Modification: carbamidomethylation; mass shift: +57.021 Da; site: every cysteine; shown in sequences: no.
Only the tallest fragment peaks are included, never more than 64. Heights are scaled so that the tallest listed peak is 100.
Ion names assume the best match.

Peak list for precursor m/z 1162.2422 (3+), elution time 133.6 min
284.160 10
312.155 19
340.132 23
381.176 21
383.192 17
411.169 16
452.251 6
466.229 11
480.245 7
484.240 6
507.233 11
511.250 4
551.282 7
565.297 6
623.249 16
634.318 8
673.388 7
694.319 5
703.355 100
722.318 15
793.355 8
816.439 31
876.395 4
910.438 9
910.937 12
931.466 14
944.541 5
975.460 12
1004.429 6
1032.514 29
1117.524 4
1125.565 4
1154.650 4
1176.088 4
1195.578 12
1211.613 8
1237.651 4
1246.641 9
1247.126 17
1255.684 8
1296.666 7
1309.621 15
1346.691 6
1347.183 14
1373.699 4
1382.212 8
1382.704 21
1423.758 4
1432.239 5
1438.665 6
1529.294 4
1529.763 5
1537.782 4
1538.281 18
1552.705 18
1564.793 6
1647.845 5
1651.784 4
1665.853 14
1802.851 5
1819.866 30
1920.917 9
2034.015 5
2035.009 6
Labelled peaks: 507.233 y4, 703.355 y6 +PV, 816.439 y7 +I, 931.466 y8 +D, 1032.514 y9 +T, 1195.578 y10 +Y, 1309.621 y11 +N, 1438.665 y12 +E, 1552.705 y13 +N, 1651.784 y14 +V, 1819.866 y16 +PA, 910.438 y16++, 1920.917 y17 +T, 2034.015 y18 +L, 1246.641 y23++, 1346.691 y25++ +TV, 1382.212 y26++ +A, 1537.782 y29++ +PDV, 340.132 b3 +(-17.03)-QMP, 411.169 b4 +A, 623.249 b6 +PD, 722.318 b7 +V, 793.355 b8 +A, 1564.793 b16, 1665.853 b17 +T, 1802.851 y16-NH3, 1373.699 y26-NH3++, 876.395 b9-H2O, 975.460 b10-H2O, 1117.524 b12-H2O, 1647.845 b17-H2O, 694.319 a7, 284.160 internal PVS, 312.155 internal PDV, 381.176 internal PAPD, 383.192 internal APDV, 480.245 internal PAPDV, 484.240 internal PDVAT, 511.250 internal PAVNE, 551.282 internal PAPDVA, 910.937 y16++ isotope, 1347.183 y25++ isotope, 1382.704 y26++ isotope, 2035.009 y18 isotope
Leading candidate: (-17.03)-QMPAPDVATVAATSKLTPAVNENYTDIPVSNMR
Est. probability: 99%
Next best: none close
Mods: cyclisation to pyroglutamate on the N-terminus
Formula: C150H242N40O51S2
Calculated monoisotopic mass: 3483.7014 Da
Backbone bonds with an ion: 19 of 32
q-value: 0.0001
Residues the ladder does not order: Q1-P3, P5-D6, T9-V10, A11-K15, P18-A19, P28-V29, S30-R33

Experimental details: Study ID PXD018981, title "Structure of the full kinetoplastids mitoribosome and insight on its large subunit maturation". Organisms in this study: Leishmania tarentolae and Trypanosoma cruzi cruzi. Digestion of the proteins employed trypsin. Data acquired on Q Exactive.